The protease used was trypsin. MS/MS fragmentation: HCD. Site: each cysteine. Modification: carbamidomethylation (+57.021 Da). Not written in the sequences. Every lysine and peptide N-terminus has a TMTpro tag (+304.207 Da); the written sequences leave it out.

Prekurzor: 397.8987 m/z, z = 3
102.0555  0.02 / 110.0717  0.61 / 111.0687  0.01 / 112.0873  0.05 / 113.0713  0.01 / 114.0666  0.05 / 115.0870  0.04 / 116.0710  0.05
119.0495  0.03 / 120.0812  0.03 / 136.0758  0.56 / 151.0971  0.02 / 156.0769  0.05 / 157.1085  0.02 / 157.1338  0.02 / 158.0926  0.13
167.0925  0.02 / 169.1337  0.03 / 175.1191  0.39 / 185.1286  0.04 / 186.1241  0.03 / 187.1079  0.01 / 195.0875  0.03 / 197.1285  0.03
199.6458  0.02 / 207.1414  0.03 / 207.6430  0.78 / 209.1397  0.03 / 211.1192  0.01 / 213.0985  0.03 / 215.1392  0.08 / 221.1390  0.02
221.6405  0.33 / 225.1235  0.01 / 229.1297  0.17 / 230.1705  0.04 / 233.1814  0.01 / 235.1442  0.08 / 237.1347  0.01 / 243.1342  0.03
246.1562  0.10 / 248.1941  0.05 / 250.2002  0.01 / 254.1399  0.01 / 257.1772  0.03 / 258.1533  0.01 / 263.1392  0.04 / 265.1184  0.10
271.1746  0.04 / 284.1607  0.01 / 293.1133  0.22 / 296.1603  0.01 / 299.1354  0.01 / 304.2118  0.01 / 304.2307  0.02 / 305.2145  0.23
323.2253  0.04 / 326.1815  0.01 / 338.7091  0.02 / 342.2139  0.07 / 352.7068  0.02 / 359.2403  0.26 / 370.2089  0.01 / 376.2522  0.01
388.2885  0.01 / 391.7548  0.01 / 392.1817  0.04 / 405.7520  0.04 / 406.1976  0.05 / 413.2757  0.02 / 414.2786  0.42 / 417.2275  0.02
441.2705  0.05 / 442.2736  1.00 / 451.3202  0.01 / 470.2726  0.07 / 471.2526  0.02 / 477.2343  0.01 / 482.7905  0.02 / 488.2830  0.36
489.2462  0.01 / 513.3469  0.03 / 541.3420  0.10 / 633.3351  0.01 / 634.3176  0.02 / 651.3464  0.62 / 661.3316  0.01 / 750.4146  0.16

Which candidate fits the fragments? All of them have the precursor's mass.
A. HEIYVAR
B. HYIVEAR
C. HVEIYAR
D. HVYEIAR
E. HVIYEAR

HVYEIAR, candidate D.

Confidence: 99%
Ions assigned:
y1 +R 175.1191
y2 +A 246.1562
y3 +I 359.2403
y4 +E 488.2830
y5 +Y 651.3464
y6 +V 750.4146
b1 +H 442.2736
b1(2+) 221.6405
b2 +V 541.3420
b2(2+) 271.1746
b3(2+) +Y 352.7068
b4(2+) +E 417.2275
y1-18 157.1085
y1-17 158.0926
y2-17 229.1297
y3-17 342.2139
y4-18 470.2726
y4-17 471.2526
y5-18 633.3351
y5-17 634.3176
a1 414.2786
a2 513.3469
IA-28 internal 157.1338
IA internal 185.1286
EI-28 internal 215.1392
EI-18 internal 225.1235
VY-28 internal 235.1442
EI internal 243.1342
VY internal 263.1392
YE-28 internal 265.1184
YE internal 293.1133
VYE internal 392.1817
YEI internal 406.1976
YEIA internal 477.2343
E immonium 102.0555
H immonium 110.0717
R-17 immonium 112.0873
Y immonium 136.0758
tag ion 305.2145